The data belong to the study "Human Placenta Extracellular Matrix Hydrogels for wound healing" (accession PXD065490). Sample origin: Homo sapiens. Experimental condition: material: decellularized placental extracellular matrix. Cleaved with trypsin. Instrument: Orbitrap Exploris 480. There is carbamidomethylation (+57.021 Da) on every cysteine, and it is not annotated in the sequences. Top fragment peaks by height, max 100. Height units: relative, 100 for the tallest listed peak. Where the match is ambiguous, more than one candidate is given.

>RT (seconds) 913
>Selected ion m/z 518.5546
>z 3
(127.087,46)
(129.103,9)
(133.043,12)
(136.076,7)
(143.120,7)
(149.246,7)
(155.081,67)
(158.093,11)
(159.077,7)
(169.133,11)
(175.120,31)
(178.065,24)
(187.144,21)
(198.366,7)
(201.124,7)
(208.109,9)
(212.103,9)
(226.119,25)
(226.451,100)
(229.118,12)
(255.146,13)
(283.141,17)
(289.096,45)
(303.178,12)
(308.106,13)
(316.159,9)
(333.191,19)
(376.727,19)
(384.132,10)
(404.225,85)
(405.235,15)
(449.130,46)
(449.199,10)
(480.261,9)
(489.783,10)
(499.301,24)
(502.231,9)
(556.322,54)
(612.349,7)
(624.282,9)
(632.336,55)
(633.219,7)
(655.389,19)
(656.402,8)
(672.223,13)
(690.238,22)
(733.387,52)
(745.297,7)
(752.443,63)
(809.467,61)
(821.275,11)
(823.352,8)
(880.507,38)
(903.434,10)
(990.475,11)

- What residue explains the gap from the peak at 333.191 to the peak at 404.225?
  The gap equals 71.034 and corresponds to alanine (A), which has a residue mass of 71.037.

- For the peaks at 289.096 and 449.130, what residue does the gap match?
  Measured gap 160.034 versus residue mass 160.031: a match to cysteine (C) with carbamidomethylation.

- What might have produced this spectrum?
  CQCPSGMTLDATGR (firm)

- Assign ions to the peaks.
    175.120 y1 +R
  333.191 y3 +TG
  404.225 y4 +A
  632.336 y6 +LD
  733.387 y7 +T
  289.096 b2 +CQ
  449.130 b3 +C
  633.219 b5 +PS
  690.238 b6 +G
  821.275 b7 +M
  158.093 y1-NH3
  316.159 y3-NH3
  502.231 y5-NH3
  903.434 y9-H2O
  990.475 y10-H2O
  624.282 y12-H2O²⁺
  672.223 b6-H2O
  133.043 a1

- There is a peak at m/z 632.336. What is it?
  Ion: y6. m/z: 632.336. Corresponds to the last 6 residues (LDATGR), charge 1+.

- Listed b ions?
  b2, b3, b5, b6 and b7.

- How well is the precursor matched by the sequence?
  The computed m/z is 518.5550; the error is therefore -0.8 ppm.